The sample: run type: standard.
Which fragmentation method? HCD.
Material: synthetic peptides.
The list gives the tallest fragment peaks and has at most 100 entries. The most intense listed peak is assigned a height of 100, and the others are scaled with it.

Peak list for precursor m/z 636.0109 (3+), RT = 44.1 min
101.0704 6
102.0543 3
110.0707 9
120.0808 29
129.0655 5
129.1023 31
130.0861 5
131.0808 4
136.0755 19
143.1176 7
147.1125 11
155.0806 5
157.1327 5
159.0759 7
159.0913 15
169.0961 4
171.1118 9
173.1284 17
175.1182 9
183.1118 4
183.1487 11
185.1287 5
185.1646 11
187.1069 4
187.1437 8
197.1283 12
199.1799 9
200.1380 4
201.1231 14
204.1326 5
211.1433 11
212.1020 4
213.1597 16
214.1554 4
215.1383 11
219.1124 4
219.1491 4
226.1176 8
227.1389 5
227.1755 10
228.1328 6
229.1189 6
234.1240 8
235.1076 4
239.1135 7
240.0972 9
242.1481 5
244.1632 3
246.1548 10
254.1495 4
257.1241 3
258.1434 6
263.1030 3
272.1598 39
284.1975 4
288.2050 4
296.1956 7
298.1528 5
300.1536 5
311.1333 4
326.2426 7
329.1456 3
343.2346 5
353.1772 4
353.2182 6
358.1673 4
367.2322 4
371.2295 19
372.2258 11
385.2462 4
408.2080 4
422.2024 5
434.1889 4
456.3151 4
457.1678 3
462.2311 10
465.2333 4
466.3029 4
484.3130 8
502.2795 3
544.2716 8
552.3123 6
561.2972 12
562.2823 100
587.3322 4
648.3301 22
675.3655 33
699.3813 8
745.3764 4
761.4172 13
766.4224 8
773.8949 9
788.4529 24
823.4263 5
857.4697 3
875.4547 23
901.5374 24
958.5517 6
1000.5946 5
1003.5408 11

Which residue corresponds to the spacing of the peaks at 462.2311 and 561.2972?
Delta = 99.0661; match: valine (V) (residue mass 99.0684).

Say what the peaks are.
101.0704 = a1; 102.0543 = E immonium; 120.0808 = F immonium; 159.0913 = W immonium; 175.1182 = y1; 239.1135 = b2-H2O; 240.0972 = b2-NH3; 246.1548 = y2; 257.1241 = b2; 353.1772 = b3-NH3; 358.1673 = y3-NH3; 462.2311 = y4; 502.2795 = y9++; 544.2716 = y5-NH3; 552.3123 = b5-H2O; 561.2972 = y5; 648.3301 = y6; 699.3813 = b6-H2O; 761.4172 = y7; 766.4224 = b13++; 875.4547 = y8; 1003.5408 = y9

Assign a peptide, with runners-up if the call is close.
QQISLFWKNLSVSEAR 0.99